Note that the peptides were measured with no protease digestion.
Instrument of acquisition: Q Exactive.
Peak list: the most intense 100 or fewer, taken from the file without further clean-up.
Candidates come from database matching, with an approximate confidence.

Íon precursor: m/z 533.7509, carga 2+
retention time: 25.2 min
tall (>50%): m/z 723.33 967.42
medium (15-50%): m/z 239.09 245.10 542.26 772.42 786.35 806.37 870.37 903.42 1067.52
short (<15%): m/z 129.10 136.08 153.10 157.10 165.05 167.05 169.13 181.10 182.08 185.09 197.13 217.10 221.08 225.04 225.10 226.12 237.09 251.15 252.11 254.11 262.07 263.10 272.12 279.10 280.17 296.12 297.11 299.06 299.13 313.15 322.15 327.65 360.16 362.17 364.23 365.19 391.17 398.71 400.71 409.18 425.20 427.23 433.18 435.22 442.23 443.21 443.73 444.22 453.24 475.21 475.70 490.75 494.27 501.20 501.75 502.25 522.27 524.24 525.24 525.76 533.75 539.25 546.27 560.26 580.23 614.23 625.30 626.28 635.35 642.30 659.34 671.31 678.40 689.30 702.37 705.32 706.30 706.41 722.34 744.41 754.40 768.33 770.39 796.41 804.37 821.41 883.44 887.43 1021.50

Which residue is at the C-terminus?
The residue is tyrosine (Y).

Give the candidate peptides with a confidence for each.
VPM[Oxidation]PSNKDY
Estimated confidence: 99%
Next best: -

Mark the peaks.
723.33 y6; 967.42 y8; 903.42 y8-64; 870.37 y7; 806.37 y7-64; 542.26 PSNKD internal; 427.23 PSNK internal; 136.08 immonium Y; 182.08 y1; 501.75 parent-64^2; 169.13 a2; 533.75 parent^2; 297.11 y2; 705.32 y6-18; 279.10 y2-18; 197.13 b2; 626.28 y5; 706.30 y6-17; 443.21 b8^2; 425.20 y3; 539.25 y4; 475.70 y8-17^2; 642.30 b6; 770.39 b7; 671.31 PM[Oxidation]PSNK internal; 299.13 PSN internal; 821.41 b8-64; 362.17 y6^2; 475.21 y8-18^2; 280.17 b3-64; 502.25 parent-64^2+i
Likely also present: SPSHIIHNY (2+, m/z 534.27): 185.09 b2; 272.12 b3; 296.12 y2; 409.18 b4; 433.18 y3; 522.27 b5; 546.27 y4; 635.35 b6; 772.42 b7; 796.41 y6; 883.44 y7